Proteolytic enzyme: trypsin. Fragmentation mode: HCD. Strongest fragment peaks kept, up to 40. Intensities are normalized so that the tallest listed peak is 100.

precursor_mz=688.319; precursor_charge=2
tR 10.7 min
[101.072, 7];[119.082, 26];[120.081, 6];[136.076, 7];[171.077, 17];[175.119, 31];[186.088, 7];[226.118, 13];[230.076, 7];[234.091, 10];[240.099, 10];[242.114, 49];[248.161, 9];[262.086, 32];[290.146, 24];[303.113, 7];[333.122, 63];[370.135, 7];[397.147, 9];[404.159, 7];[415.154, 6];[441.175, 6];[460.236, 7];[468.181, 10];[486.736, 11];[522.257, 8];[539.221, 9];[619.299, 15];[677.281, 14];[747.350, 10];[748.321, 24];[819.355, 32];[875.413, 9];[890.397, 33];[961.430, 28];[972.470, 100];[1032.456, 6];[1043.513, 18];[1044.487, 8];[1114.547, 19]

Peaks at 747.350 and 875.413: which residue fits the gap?
The interval measures 128.063 and matches glutamine (Q), residue mass 128.059.

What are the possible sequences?
#1 TC[Carbamidomethyl]AAPQQGQMQR, 99%

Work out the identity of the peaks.
Imm-Q 101.072
y1 175.119
int. QG 186.088
int. PQ 226.118
a2 234.091
b2 262.086
int. C[Carbamidomethyl]AA 303.113
b3 333.122
b4 404.159
y8 2+ 486.736
y9 2+ 522.257
y5 619.299
y6 747.350
y7 875.413
y8 972.470
y9 1043.513
y10 1114.547

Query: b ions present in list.
b2, b3 and b4.

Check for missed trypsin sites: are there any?
None.

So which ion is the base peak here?
m/z 972.470 = y8; the last 8 residues (PQQGQMQR), charge 1+.

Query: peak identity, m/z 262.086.
The annotation at m/z 262.086 is b2, which stands for the first 2 residues (TC), charge 1+.